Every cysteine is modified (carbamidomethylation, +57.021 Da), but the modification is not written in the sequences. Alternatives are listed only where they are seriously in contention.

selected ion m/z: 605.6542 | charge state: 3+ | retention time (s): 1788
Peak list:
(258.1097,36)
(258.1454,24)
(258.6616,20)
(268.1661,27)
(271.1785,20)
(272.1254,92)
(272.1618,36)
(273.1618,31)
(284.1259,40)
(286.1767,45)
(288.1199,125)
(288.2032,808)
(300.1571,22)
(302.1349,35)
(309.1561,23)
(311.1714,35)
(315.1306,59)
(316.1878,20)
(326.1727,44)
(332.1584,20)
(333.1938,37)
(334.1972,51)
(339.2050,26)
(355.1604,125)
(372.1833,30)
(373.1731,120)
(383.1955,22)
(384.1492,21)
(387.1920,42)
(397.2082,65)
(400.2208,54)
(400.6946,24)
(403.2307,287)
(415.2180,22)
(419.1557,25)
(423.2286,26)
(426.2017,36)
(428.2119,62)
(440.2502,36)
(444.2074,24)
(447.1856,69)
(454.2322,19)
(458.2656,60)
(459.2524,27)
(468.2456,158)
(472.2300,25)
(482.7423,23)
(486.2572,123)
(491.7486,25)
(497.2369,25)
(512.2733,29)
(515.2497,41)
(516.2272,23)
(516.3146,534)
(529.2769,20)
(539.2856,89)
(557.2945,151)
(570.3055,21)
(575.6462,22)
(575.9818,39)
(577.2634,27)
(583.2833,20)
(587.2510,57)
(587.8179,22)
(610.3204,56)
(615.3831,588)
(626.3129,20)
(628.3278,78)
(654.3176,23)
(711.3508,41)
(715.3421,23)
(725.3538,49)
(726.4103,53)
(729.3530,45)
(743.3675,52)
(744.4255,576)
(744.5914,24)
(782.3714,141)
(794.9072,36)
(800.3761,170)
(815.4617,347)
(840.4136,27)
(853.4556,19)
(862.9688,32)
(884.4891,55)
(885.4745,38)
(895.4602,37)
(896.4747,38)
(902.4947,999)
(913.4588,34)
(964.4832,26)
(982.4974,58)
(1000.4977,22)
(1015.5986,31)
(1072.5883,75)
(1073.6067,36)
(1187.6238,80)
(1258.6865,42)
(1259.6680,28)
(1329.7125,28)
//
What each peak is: 288.2032: y2, 403.2307: y3, 516.3146: y4, 258.6616: y4(2+), 615.3831: y5, 744.4255: y6, 815.4617: y7, 902.4947: y8, 1072.5883: y10, 1187.6238: y11, 1329.7125: y13, 272.1254: b3, 373.1731: b4, 486.2572: b5, 557.2945: b6, 628.3278: b7, 743.3675: b8, 800.3761: b9, 913.4588: b10, 1000.4977: b11, 271.1785: y2-17, 726.4103: y6-18, 884.4891: y8-18, 885.4745: y8-17, 355.1604: b4-18, 468.2456: b5-18, 539.2856: b6-18, 610.3204: b7-18, 725.3538: b8-18, 782.3714: b9-18, 895.4602: b10-18, 982.4974: b11-18, 258.1097: internal AAD, 258.1454: internal GIS, 268.1661: internal TLA-18, 272.1618: internal ISA, 284.1259: internal AET-18, 286.1767: internal TLA, 288.1199: internal SAE, 300.1571: internal AEV, 302.1349: internal AET, 315.1306: internal AADG, 415.2180: internal AETL
Sequences that fit:
- AAETLAADGISAEVIDLR (prob. 99%)
Error: -0.8 ppm
Intensity explained: 78%
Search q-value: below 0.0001

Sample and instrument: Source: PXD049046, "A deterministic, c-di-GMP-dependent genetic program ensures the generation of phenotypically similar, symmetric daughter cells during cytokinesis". organism=Myxococcus xanthus. Recorded for this sample: material: cells; treatment: biotin 100 µM and cephalexin 35 µg/ml; time: 4 h; medium: 1% CTT liquid medium; extract: streptavidin enrichment of biotinylated proteins, on-bead tryptic digest. Cleavage enzyme: trypsin. The peptide ions were fragmented by HCD; the mass spectrometer was Orbitrap Exploris 480.